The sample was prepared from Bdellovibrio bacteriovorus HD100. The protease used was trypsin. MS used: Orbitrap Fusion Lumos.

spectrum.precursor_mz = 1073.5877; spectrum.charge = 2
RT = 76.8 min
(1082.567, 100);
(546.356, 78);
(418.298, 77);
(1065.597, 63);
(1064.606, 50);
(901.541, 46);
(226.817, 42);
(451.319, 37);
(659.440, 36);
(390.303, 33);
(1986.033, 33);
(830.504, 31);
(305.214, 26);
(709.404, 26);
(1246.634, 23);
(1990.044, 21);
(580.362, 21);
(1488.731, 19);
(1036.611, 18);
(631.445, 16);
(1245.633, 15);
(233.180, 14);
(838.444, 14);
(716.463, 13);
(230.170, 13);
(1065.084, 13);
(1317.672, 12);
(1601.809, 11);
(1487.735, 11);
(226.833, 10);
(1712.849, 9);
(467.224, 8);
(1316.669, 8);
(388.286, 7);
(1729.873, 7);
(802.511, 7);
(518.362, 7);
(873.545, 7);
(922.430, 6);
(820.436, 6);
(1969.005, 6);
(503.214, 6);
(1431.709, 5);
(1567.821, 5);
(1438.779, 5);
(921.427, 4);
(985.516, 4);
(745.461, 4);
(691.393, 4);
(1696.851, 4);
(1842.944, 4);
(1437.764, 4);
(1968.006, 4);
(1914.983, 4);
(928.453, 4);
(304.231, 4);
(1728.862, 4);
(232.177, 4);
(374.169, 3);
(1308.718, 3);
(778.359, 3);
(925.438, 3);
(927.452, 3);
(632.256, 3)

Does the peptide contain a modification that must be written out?
Modified: yes (a TMTpro tag on the N-terminus and a TMTpro tag on K13).

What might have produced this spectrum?
[+304.2071]-IQIGNAYPFEEEK[+304.2071]
Estimated confidence: 0.99

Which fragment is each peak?
1082.567 -> y(6)+ | 546.356 -> b(2)+ | 418.298 -> b(1)+ | 1064.606 -> b(7)+ | 901.541 -> b(6)+ | 451.319 -> y(1)+ | 659.440 -> b(3)+ | 390.303 -> a(1)+ | 830.504 -> b(5)+ | 305.214 -> whole tag | 709.404 -> y(3)+ | 580.362 -> y(2)+ | 1488.731 -> y(10)+ M+1 | 1036.611 -> a(7)+ | 631.445 -> a(3)+ | 1245.633 -> y(7)+ | 838.444 -> y(4)+ | 716.463 -> b(4)+ | 1317.672 -> y(8)+ M+1 | 1487.735 -> y(10)+ | 1316.669 -> y(8)+ | 1729.873 -> y(12)+ M+1 | 802.511 -> a(5)+ | 518.362 -> a(2)+ | 873.545 -> a(6)+ | 820.436 -> y(4)-H2O+ | 503.214 -> int PFEE | 1438.779 -> b(10)+ M+1 | 985.516 -> y(5)+ | 691.393 -> y(3)-H2O+ | 1437.764 -> b(10)+ | 1728.862 -> y(12)+ | 374.169 -> int PFE | 1308.718 -> b(9)+ | 632.256 -> int PFEEE

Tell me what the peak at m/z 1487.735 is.
Assignment for m/z 1487.735: y(10)+, i.e. the last 10 residues (GNAYPFEEEK), charge 1+.